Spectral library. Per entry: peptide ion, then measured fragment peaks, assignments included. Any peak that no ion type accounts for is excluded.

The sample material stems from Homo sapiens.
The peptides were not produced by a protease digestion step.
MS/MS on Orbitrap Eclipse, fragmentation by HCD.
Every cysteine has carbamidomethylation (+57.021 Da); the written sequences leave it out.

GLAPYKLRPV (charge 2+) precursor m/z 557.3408
136.0752 282 (imm(Y)) / 141.1005 306 (internal AP-CO)
143.1169 3964 (a2) / 169.0979 317 (internal AP)
171.1120 5075 (b2) / 197.1276 449 (y2-H2O)
215.1383 934 (y2) / 233.1274 1882 (internal PY-CO)
242.1491 1136 (b3) / 261.1227 1091 (internal PY)
306.7124 276 (y5^2+) / 339.1988 221 (b4)
371.2384 642 (y3) / 388.2457 669 (y6^2+)
389.2167 534 (internal PYK) / 398.2857 279 (internal KLR)
436.7706 9999 (y7^2+) / 450.2785 337 (b8^2+)
472.2883 4305 (y8^2+) / 484.3211 2318 (y4)
502.3029 240 (internal PYKL) / 561.3482 284 (internal YKLR)
612.4163 3424 (y5) / 658.3990 959 (internal PYKLR)
775.4760 4095 (y6) / 872.5282 9848 (y7)
943.5593 1491 (y8)
Confidence: near certain, 99%

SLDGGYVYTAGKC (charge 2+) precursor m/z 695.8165
133.0415 2676 (imm(C(cam))) / 136.0745 2054 (imm(Y))
173.1272 9999 (a2) / 179.0476 1543 (y1)
201.1217 2390 (b2) / 257.1610 1030 (internal AGK)
316.1445 926 (b3) / 347.1342 2785 (y3-NH3)
364.1665 2030 (y3) / 435.2024 1601 (y4)
536.2488 2291 (y5) / 699.3116 3396 (y6)
798.3773 2224 (y7) / 1075.4895 2185 (y10)
1190.5070 4177 (y11)
Confidence: near certain, 99%

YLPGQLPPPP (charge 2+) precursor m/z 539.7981
136.0743 4210 (imm(Y)) / 195.1127 1223 (y2-H2O)
213.1221 7270 (y2) / 249.1587 4763 (a2)
277.1527 1821 (b2) / 283.1398 4280 (internal PGQ)
310.1754 4783 (y3) / 396.2243 3921 (internal LPGQ)
407.2292 9999 (y4) / 493.2755 3849 (internal PGQLP)
559.2866 1258 (b5) / 590.3286 2159 (internal PGQLPP)
672.3733 3366 (b6) / 769.4349 1173 (b7)
802.4457 2634 (y8) / 866.4774 852 (b8)
Confidence: near certain, 99%